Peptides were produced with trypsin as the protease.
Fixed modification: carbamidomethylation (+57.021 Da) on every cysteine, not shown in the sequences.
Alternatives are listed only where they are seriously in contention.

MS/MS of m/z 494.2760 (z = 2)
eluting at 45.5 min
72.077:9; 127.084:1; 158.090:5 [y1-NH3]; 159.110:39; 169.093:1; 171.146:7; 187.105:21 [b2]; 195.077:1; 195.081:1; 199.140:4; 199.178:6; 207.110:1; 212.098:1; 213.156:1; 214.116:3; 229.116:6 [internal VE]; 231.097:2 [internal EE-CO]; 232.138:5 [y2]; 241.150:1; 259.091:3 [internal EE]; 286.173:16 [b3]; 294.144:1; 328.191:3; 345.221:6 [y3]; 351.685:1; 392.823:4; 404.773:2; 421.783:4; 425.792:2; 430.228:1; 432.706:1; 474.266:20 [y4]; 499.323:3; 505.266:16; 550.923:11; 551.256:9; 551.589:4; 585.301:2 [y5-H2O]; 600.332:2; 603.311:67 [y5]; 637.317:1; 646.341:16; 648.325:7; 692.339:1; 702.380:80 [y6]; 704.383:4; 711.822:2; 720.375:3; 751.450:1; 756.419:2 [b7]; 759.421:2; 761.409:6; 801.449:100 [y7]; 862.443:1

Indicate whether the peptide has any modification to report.
No, nothing to report.

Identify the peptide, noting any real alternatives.
SVVVEELGR (0.99)

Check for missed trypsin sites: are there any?
None present.

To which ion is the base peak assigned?
Assignment for m/z 801.449: y7, i.e. the last 7 residues (VVEELGR), charge 1+.